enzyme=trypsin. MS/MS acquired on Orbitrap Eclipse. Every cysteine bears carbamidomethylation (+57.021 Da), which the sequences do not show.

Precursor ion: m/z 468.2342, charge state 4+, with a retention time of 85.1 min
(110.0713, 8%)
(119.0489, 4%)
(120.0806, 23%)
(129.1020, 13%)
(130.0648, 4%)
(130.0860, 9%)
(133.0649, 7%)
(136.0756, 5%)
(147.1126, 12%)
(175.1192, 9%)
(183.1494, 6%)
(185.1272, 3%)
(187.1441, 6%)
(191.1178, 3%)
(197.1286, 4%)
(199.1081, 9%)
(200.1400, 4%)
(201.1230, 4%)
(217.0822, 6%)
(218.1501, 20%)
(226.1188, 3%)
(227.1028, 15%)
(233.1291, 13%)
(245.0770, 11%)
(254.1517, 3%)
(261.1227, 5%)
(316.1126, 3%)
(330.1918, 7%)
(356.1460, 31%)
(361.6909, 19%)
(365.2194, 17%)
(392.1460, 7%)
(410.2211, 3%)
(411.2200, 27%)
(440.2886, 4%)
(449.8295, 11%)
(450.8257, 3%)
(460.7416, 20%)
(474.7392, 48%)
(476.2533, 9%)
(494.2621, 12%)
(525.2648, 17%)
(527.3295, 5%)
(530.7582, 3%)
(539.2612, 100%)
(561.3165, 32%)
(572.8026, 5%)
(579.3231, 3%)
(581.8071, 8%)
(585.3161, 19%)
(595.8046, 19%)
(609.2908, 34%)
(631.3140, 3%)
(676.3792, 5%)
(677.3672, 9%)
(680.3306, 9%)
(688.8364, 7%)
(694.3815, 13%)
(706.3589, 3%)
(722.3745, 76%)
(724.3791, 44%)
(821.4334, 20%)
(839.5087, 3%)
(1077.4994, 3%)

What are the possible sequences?
  RWLEHPEELADEFAK (99%)

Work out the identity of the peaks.
539.2612 [b8++]; 722.3745 [b5]; 474.7392 [b7++]; 609.2908 [y5]; 356.1460 [internal PEE]; 120.0806 [immonium F]; 218.1501 [y2]; 585.3161 [b4]; 361.6909 [b5++]; 595.8046 [b9++]; 365.2194 [y3]; 227.1028 [internal PE]; 129.1020 [y1-H2O]; 694.3815 [a5]; 147.1126 [y1]; 494.2621 [y4]; 245.0770 [internal DE]; 680.3306 [y6]; 130.0860 [y1-NH3]; 476.2533 [y4-H2O]; 199.1081 [internal PE-CO]; 110.0713 [immonium H]; 392.1460 [internal DEF]; 688.8364 [b11++]; 217.0822 [internal DE-CO]; 200.1400 [y2-H2O]; 201.1230 [y2-NH3]; 410.2211 [b6++]; 316.1126 [internal ADE]; 631.3140 [b10++]; 185.1272 [internal LA]

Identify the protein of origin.
Catalase-peroxidase (katG, P9WIE5), residues 396 to 410.

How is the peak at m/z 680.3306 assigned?
The m/z 680.3306 peak is y6, meaning the last 6 residues (ADEFAK), charge 1+.

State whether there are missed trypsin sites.
Missed cleavage count: 1; located after R1.